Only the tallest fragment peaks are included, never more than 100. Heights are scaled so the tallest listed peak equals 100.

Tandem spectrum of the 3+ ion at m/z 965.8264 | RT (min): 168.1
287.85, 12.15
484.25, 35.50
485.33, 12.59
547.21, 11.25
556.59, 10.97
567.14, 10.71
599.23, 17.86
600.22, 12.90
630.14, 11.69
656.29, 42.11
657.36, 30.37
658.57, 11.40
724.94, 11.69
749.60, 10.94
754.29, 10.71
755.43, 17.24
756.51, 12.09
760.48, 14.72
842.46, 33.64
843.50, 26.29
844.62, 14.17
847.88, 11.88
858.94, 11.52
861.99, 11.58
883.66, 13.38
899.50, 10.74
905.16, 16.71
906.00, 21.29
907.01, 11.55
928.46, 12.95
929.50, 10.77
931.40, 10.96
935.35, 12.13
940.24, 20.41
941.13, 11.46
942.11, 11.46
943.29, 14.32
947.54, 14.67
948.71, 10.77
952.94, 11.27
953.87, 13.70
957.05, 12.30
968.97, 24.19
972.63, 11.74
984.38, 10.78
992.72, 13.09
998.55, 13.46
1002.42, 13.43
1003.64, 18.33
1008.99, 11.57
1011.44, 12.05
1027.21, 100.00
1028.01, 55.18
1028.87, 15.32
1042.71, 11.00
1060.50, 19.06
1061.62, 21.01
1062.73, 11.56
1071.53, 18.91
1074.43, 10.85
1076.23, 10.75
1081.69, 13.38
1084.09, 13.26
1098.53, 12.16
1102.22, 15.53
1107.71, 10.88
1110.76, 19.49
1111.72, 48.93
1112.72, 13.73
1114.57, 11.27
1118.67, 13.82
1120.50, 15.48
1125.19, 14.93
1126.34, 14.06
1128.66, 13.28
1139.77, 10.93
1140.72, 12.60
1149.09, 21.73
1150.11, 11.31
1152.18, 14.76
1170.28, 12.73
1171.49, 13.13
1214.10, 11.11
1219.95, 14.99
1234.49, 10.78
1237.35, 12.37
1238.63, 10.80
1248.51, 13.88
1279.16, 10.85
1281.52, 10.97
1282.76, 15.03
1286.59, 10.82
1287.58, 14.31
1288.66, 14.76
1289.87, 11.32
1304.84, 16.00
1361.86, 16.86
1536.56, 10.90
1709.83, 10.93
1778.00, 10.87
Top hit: (+229.16)-LEGDMATIQVYEETSGVSVGDPVLR picked at isotope +1
Conf.: 0.75
Not ruled out: (+229.16)-LEGDMATIQ(+0.98)VYEETSGVSVGDPVLR (confidence 0.10)
The 1 Da shift has two readings: isotope or deamidation.
Protein: V-type proton ATPase catalytic subunit A (ATP6V1A, P38606) | Measured neutral mass: 2894.457 Da (M+1 peak)
Peaks accounted for (first sequence):
- 484.25: y4
- 599.23: y5
- 656.29: y6
- 755.43: y7
- 842.46: y8
- 998.55: y10
- 947.54: b7
- 1287.58: b10
- 1027.21: b17²⁺
- 1120.50: b19²⁺
- 1171.49: b9-NH3
- 1061.62: b18-H2O²⁺
- 1060.50: b8 or y20²⁺
- 485.33: y4 M+1
- 948.71: b7 M+1

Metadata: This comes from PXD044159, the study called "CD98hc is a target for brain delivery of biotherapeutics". The sample was sourced from Homo sapiens. The digesting enzyme was trypsin. Acquired on Orbitrap Fusion with CID. Fragment tolerance: 0.5 m/z.